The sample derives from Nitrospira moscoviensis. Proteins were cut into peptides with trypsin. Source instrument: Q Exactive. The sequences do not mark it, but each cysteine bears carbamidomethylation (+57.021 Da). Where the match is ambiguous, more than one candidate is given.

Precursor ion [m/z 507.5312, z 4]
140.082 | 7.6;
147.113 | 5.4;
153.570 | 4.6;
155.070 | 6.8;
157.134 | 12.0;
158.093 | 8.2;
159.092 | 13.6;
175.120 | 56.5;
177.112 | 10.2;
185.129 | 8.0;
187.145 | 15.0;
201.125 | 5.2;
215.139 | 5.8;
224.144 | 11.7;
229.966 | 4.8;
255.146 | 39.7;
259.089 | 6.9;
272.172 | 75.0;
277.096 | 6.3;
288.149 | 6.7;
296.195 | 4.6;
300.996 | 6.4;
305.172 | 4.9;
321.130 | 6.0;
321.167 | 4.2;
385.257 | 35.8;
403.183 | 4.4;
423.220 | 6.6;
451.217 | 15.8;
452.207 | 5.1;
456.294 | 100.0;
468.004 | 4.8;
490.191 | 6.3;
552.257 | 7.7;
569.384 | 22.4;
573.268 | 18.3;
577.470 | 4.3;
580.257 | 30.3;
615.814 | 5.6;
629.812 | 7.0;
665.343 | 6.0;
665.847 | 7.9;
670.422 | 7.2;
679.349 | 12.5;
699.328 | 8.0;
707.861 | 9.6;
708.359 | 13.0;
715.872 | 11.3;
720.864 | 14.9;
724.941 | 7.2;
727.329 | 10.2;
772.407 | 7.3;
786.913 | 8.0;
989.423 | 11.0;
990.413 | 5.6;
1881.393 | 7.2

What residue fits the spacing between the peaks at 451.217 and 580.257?
The residue mass of glutamate (E) is 129.043, which matches the gap of 129.040.

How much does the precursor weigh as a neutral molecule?
With 1.00728 as the proton mass, (m/z − 1.00728) × 4 = 2026.096 Da.

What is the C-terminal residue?
R, arginine.

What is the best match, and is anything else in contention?
RMYEFFDRLVTLALPR
Estimated confidence: 0.99

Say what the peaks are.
{"456.294": "y4", "272.172": "y2", "175.120": "y1", "255.146": "y2-NH3", "385.257": "y3", "580.257": "b4", "569.384": "y5", "573.268": "b8²⁺", "451.217": "b3", "187.145": "internal TL-CO", "720.864": "b11-H2O²⁺", "679.349": "b10²⁺", "157.134": "internal LA-CO", "989.423": "b7", "727.329": "b5", "158.093": "y1-NH3", "699.328": "a5", "185.129": "internal LA", "670.422": "y6", "629.812": "b9²⁺", "288.149": "b2", "423.220": "a3", "215.139": "internal TL", "201.125": "internal VT"}

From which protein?
Large ribosomal subunit protein uL5 (rplE, A0A0K2G9J7), residues 131 to 146.